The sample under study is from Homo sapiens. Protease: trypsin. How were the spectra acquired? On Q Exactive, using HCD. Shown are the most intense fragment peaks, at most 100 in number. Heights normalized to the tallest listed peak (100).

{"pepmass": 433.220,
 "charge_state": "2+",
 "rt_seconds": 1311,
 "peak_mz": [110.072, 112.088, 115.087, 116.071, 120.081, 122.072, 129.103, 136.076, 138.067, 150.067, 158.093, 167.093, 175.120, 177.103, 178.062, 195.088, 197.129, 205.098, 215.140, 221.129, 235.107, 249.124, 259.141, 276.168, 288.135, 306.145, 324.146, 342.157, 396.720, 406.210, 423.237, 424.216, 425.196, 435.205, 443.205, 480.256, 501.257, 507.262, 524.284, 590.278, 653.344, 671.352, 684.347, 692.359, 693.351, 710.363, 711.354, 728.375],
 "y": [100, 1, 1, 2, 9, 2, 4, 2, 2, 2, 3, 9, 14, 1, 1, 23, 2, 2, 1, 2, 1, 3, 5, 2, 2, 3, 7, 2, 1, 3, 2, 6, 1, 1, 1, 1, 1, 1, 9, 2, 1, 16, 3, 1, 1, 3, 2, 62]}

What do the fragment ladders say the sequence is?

Converting the precursor at m/z 433.220 (2+) to neutral mass gives 864.425 Da.

y ladder, read from the C-terminal end, beginning with water plus a proton (19.018):
y1 175.120: +156.102 = R
y2 276.168: +101.048 = T
y3 423.237: +147.069 = F
y4 524.284: +101.047 = T
y5 671.352: +147.068 = F
y6 728.375: +57.023 = G
Delta mass, final y ion to intact peptide (MH+): 137.06 = H

Beginning at a proton (1.007), read the b ions from the N-terminus:
b2 195.088: +194.081 = a mass that would fit G + H
b3 342.157: +147.069 = F
b4 443.205: +101.048 = T
b5 590.278: +147.073 = F
Taking water and the last b ion from MH+ leaves 257.14 = a mass that would fit E + K, or R + T

The peptide that matches is HGFTFTR, with a calculated mass of 864.424 Da.

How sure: very strong, 99%
Annotated peaks: y1 = 175.12 | y2 = 276.17 | y3 = 423.24 | y4 = 524.28 | y5 = 671.35 | y6 = 728.38 | b2 = 195.09 | b3 = 342.16 | b4 = 443.21 | b5 = 590.28 | y1-NH3 = 158.09 | y2-NH3 = 259.14 | y3-NH3 = 406.21 | y4-NH3 = 507.26 | y5-H2O = 653.34 | y6-H2O = 710.36 | y6-NH3 = 711.35 | b3-H2O = 324.15 | b4-H2O = 425.20 | a2 = 167.09 | parent-H2O(2+) = 424.22 | internal GF-CO = 177.10 | internal GF = 205.10 | internal FT-CO = 221.13 | internal FT = 249.12 | internal GFT-H2O = 288.14 | internal GFT = 306.15 | imm. H = 110.07 | imm. R-NH3 = 112.09 | imm. F = 120.08